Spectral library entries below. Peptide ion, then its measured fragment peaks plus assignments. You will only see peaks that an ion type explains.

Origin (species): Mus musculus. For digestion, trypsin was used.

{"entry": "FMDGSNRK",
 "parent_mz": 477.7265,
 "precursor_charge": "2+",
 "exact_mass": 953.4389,
 "mz": [104.053, 120.081, 129.102, 130.087, 147.113, 251.121, 279.117, 281.159, 338.672, 404.193, 544.284, 561.310, 658.325, 659.311, 676.337, 789.369, 807.378],
 "height": [744, 7392, 1693, 412, 746, 6469, 820, 715, 724, 1394, 439, 4868, 757, 779, 9999, 376, 2734],
 "assignment": ["Imm-M", "Imm-F", "y1-H2O", "y1-NH3", "y1", "a2", "b2", "y5++", "y6++", "y7++", "y5-NH3", "y5", "y6-H2O", "y6-NH3", "y6", "y7-H2O", "y7"]}
P(correct): 0.98

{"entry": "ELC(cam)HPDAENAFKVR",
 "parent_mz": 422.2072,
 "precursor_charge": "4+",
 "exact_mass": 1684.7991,
 "mz": [102.055, 110.072, 120.081, 133.043, 175.119, 213.087, 215.139, 225.122, 270.102, 274.188, 298.097, 382.867, 402.283, 428.555, 467.758, 481.897, 525.272, 549.352, 565.291, 573.798, 620.388, 734.428, 934.513, 1049.542],
 "height": [2156, 7181, 6269, 3261, 4107, 2346, 1998, 1331, 1738, 2916, 6820, 1548, 4154, 1982, 2115, 2585, 1696, 4987, 2098, 9999, 2530, 2788, 1410, 1629],
 "assignment": ["a1", "Imm-H", "Imm-F", "Imm-C(cam)", "y1", "int(PD)", "a2", "b2-H2O", "int(C(cam)H-CO)", "y2", "int(C(cam)H)", "y10+++", "y3", "y11+++", "y8++", "y12+++", "y9++", "y4", "y10-NH3++", "y10++", "y5", "y6", "y8", "y9"]}
P(correct): 0.99

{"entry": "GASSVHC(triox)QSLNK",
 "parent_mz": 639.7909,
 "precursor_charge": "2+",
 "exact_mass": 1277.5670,
 "mz": [101.071, 110.072, 129.066, 129.102, 130.086, 147.113, 216.097, 243.145, 244.129, 261.125, 261.156, 285.118, 374.240, 461.271, 511.260, 539.256, 572.308, 589.327, 672.242, 690.250, 740.325, 818.305, 887.329, 905.344],
 "height": [1258, 1551, 1286, 7971, 2201, 4200, 915, 688, 2618, 598, 9999, 710, 3362, 5613, 717, 1699, 611, 1460, 711, 1651, 799, 864, 1178, 720],
 "assignment": ["a2", "Imm-H", "b2", "y1-H2O", "y1-NH3", "y1", "b3", "y2-H2O", "y2-NH3", "b6-H2O++", "y2", "b4-H2O", "y3", "y4", "a6", "b6", "y5-NH3", "y5", "b7-H2O", "b7", "y6", "b8", "b9-H2O", "b9"]}
P(correct): 0.90

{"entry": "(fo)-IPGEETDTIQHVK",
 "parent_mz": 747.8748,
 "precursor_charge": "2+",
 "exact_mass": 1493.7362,
 "mz": [110.072, 129.102, 130.086, 147.113, 155.081, 237.134, 239.139, 246.181, 284.124, 296.160, 383.240, 413.167, 511.298, 624.386, 628.808, 668.330, 677.335, 725.432, 840.457, 941.503, 1070.548, 1199.587, 1256.614],
 "height": [1705, 1867, 758, 2081, 1876, 875, 1655, 942, 4406, 945, 2198, 3244, 1283, 776, 778, 2553, 9999, 1706, 1780, 3735, 2846, 970, 2668],
 "assignment": ["Imm-H", "y1-H2O", "y1-NH3", "y1", "int(PG)", "int(HV)", "b2", "y2", "int(PGE)", "b3", "y3", "int(PGEE)", "y4", "y5", "y11++", "y12-H2O++", "y12++", "y6", "y7", "y8", "y9", "y10", "y11"]}
P(correct): 0.85

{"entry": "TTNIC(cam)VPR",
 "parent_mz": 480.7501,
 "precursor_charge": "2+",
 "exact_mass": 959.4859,
 "mz": [175.107, 185.091, 203.102, 255.145, 272.172, 317.145, 371.240, 531.270, 644.354, 758.397],
 "height": [3444, 1004, 2883, 1777, 2944, 1001, 1806, 8578, 4235, 9999],
 "assignment": ["a2", "b2-H2O", "b2", "y2-NH3", "y2", "b3", "y3", "y4", "y5", "y6"]}
P(correct): 0.99